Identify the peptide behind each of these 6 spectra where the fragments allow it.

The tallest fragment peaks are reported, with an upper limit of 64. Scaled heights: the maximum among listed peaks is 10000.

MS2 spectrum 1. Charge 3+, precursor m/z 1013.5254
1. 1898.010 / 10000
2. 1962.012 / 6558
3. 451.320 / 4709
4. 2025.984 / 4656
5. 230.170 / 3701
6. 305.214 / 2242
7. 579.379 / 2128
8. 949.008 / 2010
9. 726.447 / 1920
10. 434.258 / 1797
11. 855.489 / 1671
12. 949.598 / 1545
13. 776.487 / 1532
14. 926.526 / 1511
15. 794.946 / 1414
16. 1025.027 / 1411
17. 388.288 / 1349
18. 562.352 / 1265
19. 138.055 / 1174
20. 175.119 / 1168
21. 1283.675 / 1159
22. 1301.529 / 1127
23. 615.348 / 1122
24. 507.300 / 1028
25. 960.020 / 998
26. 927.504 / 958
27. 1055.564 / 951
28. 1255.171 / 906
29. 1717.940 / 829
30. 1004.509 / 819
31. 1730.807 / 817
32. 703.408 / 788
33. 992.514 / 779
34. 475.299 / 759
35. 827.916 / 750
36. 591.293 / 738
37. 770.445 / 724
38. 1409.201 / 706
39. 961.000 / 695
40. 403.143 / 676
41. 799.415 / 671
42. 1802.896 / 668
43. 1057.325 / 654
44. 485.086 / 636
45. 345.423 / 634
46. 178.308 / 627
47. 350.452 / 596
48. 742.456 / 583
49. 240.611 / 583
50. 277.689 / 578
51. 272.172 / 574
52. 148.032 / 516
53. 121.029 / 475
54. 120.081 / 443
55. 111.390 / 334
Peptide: [TMTpro]-EM[Oxidation]K[TMTpro]PPTSQEEW[Oxidation]EAEFQK[TMTpro], probability 35%; else [TMTpro]-EM[Oxidation]K[TMTpro]P[Oxidation]PTSQEEWEAEFQK[TMTpro], probability 20%; else [TMTpro]-EM[Oxidation]K[TMTpro]PP[Oxidation]TSQEEWEAEFQK[TMTpro], probability 20%; else something else, probability 25%
These differ only in where the modification sits.
Explained peaks (first sequence): 451.32 is y1; 579.38 is y2; 726.45 is y3; 855.49 is y4; 926.53 is y5; 1055.56 is y6; 1730.81 is y11; 2025.98 is y14; 434.26 is b1; 507.30 is b3^2; 562.35 is y2-NH3; 949.60 is b3-CH4SO; 120.08 is imm. F; 305.21 is tag ion

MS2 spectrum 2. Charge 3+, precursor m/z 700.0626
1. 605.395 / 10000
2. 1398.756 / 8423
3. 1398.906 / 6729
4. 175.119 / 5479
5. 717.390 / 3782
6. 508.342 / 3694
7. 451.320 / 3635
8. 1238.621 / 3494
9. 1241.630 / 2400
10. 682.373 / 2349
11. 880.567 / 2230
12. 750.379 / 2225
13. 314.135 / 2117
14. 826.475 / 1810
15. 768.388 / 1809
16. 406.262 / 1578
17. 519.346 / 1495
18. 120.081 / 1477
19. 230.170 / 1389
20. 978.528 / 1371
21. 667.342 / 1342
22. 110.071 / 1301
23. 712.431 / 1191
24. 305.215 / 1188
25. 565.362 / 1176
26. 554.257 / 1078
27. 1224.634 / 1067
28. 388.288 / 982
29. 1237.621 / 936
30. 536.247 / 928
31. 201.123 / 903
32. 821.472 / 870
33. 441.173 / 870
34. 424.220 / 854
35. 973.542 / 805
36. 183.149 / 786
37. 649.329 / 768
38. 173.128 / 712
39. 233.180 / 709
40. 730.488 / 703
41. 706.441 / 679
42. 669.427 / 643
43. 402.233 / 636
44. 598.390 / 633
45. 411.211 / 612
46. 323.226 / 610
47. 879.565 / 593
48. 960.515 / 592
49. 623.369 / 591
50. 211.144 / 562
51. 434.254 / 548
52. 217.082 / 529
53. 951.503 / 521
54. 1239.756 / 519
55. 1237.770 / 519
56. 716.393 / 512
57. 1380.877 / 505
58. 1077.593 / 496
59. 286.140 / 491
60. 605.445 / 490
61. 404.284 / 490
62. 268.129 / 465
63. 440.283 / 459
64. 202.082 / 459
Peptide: ESHSILTPLVSLDTPGK[TMTpro], probability 99%
Chemical formula: C87[13C]7H157N21[15N]2O30
Explained intensity: 37%
Backbone bonds with an ion: 12 of 16
Residues whose order the peaks leave open: E1-S2, H3-S4, P8-L9, S11-L12
Explained peaks: 451.32 is y1; 508.34 is y2; 605.40 is y3; 706.44 is y4; 821.47 is y5; 217.08 is b2; 441.17 is b4; 554.26 is b5; 667.34 is b6; 768.39 is b7; 978.53 is b9; 1077.59 is b10; 402.23 is y5-H2O^2; 536.25 is b5-H2O; 649.33 is b6-H2O; 750.38 is b7-H2O; 424.22 is b8-H2O^2; 960.52 is b9-H2O; 314.14 is int DTP; 110.07 is imm. H; 305.22 is tag ion

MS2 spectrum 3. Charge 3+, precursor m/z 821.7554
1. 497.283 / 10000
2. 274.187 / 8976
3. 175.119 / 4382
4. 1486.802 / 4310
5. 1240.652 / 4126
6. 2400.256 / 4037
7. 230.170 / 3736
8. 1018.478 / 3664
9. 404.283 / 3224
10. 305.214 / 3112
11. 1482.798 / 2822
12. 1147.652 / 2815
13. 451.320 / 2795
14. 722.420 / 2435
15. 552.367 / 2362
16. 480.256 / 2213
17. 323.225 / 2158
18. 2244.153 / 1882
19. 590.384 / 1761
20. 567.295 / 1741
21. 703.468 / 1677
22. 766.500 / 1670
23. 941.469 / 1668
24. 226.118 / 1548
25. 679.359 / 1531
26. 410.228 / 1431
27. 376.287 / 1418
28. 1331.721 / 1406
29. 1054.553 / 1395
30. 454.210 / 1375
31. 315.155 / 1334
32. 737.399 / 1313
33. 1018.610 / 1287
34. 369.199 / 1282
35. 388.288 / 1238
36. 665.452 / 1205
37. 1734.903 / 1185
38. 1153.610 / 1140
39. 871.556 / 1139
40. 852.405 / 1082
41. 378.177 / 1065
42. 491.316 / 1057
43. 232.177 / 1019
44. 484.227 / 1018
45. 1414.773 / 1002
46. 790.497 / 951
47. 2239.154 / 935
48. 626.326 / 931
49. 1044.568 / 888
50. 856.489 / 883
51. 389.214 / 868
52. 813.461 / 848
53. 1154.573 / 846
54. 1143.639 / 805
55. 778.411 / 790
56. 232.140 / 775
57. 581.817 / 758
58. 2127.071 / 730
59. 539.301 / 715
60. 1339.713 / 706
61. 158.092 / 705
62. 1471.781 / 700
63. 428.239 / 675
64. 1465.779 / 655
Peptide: [+304.2071]-C[+45.9877]LVAM[+15.9949]EK[+304.2071]PATTGSDDVR, probability 85%; else something else, probability 15%
Explained peaks: 175.12 is y1; 274.19 is y2; 389.21 is y3; 1018.48 is y10; 454.21 is b1; 567.30 is b2; 737.40 is b4; 158.09 is y1-NH3; 539.30 is a2; 305.21 is tag ion

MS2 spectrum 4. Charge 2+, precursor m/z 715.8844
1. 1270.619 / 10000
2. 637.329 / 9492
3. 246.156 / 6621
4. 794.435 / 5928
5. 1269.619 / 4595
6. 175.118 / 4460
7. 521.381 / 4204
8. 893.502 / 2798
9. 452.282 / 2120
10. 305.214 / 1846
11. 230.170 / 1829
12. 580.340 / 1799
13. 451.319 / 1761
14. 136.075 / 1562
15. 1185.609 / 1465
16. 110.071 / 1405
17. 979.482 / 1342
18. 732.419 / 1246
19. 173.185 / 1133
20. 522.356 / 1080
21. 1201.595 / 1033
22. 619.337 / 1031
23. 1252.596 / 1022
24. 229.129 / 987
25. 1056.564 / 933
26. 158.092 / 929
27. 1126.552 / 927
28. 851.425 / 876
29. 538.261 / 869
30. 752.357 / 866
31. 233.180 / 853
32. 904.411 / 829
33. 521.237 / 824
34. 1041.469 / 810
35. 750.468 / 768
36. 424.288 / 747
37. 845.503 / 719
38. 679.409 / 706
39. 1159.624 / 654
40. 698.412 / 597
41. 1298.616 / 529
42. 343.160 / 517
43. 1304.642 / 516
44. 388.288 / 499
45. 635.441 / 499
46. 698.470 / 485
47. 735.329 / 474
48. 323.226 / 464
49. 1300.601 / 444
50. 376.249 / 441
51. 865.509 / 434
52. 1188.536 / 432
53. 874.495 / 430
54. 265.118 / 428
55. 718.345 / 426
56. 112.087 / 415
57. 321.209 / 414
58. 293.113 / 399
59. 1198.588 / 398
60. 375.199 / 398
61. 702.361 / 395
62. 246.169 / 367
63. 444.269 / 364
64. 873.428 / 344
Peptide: [TMTpro]-FQVDVYEAR, probability 99%
Chemical formula: C59[13C]7H100N14[15N]2O19
Explained intensity: 53%
Backbone bonds with an ion: 8 of 8
Residues whose order the peaks leave open: none
Explained peaks: 175.12 is y1; 246.16 is y2; 375.20 is y3; 538.26 is y4; 637.33 is y5; 752.36 is y6; 851.43 is y7; 979.48 is y8; 452.28 is b1; 580.34 is b2; 679.41 is b3; 794.44 is b4; 893.50 is b5; 1056.56 is b6; 1185.61 is b7; 158.09 is y1-NH3; 229.13 is y2-NH3; 521.24 is y4-NH3; 735.33 is y6-NH3; 424.29 is a1; 865.51 is a5; 265.12 is int YE-CO; 293.11 is int YE; 343.16 is int QVD; 112.09 is imm. R-NH3; 136.08 is imm. Y; 305.21 is tag ion

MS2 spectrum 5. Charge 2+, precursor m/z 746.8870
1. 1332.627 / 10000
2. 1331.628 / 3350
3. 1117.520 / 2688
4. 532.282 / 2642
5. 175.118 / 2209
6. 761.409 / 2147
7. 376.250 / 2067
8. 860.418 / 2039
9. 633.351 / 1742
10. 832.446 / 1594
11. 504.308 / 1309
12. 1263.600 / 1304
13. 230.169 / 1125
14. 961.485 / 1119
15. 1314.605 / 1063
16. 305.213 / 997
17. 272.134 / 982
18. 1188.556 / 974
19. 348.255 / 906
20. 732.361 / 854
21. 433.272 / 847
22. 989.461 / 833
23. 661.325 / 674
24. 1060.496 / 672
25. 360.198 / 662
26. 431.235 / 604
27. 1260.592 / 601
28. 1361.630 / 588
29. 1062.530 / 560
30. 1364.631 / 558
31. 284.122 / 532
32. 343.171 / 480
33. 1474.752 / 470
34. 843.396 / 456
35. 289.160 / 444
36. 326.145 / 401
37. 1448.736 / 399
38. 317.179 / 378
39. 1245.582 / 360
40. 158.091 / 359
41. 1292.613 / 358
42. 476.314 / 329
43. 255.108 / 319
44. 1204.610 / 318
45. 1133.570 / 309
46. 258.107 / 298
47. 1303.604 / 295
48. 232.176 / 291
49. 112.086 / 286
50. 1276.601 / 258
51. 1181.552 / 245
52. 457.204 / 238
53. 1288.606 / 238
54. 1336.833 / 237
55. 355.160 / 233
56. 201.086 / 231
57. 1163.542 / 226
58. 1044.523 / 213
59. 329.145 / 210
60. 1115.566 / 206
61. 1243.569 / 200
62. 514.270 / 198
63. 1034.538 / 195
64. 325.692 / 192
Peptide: [TMTpro]-AGAEQAETAANR, probability 99%
Chemical formula: C54[13C]7H102N18[15N]2O23
Explained intensity: 56%
Backbone bonds with an ion: 11 of 11
Residues whose order the peaks leave open: none
Explained peaks: 175.12 is y1; 289.16 is y2; 360.20 is y3; 431.24 is y4; 532.28 is y5; 661.33 is y6; 732.36 is y7; 860.42 is y8; 989.46 is y9; 1060.50 is y10; 1117.52 is y11; 376.25 is b1; 433.27 is b2; 504.31 is b3; 633.35 is b4; 761.41 is b5; 832.45 is b6; 961.49 is b7; 1062.53 is b8; 1133.57 is b9; 1204.61 is b10; 158.09 is y1-NH3; 272.13 is y2-NH3; 343.17 is y3-NH3; 514.27 is y5-H2O; 843.40 is y8-NH3; 1044.52 is b8-H2O; 1115.57 is b9-H2O; 348.26 is a1; 476.31 is a3; 1034.54 is a8; 201.09 is int AE; 258.11 is int EQ; 329.15 is int AEQ; 112.09 is imm. R-NH3; 305.21 is tag ion

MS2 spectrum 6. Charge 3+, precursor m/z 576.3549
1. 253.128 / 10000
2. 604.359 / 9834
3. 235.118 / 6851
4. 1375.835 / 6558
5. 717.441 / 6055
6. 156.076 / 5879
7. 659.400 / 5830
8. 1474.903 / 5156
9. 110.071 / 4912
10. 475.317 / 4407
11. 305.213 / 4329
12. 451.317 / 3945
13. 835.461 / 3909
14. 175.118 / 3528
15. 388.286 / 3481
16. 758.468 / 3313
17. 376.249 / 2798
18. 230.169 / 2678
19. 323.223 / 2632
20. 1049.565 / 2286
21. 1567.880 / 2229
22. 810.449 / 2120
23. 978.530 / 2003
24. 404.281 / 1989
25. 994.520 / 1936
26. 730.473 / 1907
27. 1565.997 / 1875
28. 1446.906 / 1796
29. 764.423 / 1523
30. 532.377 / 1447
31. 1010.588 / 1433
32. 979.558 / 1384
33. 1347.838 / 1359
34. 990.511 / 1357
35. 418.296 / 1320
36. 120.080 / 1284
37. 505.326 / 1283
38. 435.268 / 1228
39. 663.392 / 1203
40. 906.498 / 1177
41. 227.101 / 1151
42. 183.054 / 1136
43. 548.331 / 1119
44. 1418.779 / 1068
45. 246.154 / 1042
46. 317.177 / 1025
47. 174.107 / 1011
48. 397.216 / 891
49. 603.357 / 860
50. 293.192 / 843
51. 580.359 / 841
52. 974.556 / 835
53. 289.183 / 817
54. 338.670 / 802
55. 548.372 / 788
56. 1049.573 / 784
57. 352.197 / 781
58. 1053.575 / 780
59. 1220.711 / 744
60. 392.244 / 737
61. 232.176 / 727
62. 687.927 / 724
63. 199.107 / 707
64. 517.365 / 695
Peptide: [TMTpro]-AVEIPEK[TMTpro]VPH, probability 90%
Chemical formula: C67[13C]14H133N15[15N]4O21
Explained intensity: 54%
Backbone bonds with an ion: 7 of 9
Residues whose order the peaks leave open: P5-K7
Explained peaks: 156.08 is y1; 253.13 is y2; 352.20 is y3; 1010.59 is y6; 376.25 is b1; 475.32 is b2; 604.36 is b3; 717.44 is b4; 1375.84 is b7; 1474.90 is b8; 235.12 is y2-H2O; 1347.84 is a7; 1446.91 is a8; 659.40 is int PEK[TMTpro]; 758.47 is int PEK[TMTpro]V; 110.07 is imm. H; 305.21 is tag ion

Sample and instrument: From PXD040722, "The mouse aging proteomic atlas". The analysed material came from Mus musculus. Proteomic atlas of aging across eight mouse tissues (aorta, brain, heart, kidney, liver, lung, gastrocnemius muscle, abdominal skin) from male mice aged 6, 15, 24 and 30 months, with 4 biological replicates per age. Whole-tissue lysates and, for five tissues, a low-soluble protein-enriched fraction were analysed with TMT16plex labelling, so each multiplexed run combines all ages. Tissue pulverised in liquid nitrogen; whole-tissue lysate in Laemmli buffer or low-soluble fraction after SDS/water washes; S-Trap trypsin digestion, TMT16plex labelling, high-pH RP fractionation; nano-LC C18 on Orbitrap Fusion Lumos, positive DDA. The protein sample was treated with trypsin for digestion. Spectra were acquired on Orbitrap Fusion Lumos.